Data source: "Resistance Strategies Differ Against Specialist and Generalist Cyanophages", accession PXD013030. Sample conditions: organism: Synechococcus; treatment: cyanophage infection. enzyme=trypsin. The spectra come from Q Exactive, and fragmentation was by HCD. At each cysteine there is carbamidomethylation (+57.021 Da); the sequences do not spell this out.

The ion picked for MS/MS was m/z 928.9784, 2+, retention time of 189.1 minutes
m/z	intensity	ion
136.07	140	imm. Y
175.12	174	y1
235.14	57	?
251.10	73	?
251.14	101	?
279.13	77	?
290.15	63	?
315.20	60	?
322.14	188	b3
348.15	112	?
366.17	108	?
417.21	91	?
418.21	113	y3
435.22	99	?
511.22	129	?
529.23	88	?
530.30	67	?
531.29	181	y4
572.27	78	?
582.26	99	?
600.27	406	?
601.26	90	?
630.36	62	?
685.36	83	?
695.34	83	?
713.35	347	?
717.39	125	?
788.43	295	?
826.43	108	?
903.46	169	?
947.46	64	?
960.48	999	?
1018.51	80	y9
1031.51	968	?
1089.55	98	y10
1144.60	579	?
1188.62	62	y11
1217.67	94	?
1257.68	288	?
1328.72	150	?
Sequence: YASYALVAADSTILNER, 99%
Modified residues: none | Calculated monoisotopic mass: 1855.9316 Da | Precursor mass error: +5.7 ppm | Matched intensity: 14% | Bonds covered: 7 of 16 | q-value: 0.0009 | Measured neutral mass: 1855.942 Da | Order not fixed by the main ion series: Y1-S3, Y4-L6, A9-I13, N15-E16